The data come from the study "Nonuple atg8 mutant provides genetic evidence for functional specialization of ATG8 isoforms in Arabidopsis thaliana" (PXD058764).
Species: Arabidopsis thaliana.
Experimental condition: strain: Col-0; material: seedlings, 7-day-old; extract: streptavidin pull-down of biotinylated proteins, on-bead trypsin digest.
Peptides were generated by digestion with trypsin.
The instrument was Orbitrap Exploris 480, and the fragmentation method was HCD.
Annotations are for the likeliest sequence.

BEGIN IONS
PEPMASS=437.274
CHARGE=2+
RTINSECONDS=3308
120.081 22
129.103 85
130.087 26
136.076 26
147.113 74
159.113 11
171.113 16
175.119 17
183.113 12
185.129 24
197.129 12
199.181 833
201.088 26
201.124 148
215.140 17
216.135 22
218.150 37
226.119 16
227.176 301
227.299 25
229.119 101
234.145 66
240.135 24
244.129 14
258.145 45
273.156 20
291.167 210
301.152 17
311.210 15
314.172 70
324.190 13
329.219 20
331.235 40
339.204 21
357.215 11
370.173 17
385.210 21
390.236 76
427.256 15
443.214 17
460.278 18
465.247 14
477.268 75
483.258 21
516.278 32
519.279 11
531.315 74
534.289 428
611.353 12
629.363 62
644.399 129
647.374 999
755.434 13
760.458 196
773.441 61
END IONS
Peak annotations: 147.113: y1, 234.145: y2, 291.167: y3, 390.236: y4, 477.268: y5, 534.289: y6, 647.374: y7, 324.190: y7^2+, 760.458: y8, 227.176: b2, 129.103: y1-18, 130.087: y1-17, 216.135: y2-18, 273.156: y3-18, 516.278: y6-18, 629.363: y7-18, 199.181: a2, 171.113: int LG, 226.119: int GSV-18, 240.135: int LGS-18, 244.129: int GSV, 258.145: int LGS, 301.152: int GSVG, 357.215: int LGSV
Candidate sequences: {"LLLGSVGSK": 0.99}
Modifications: none; Theoretical neutral mass: 872.5331 Da; Residues whose order the peaks leave open: none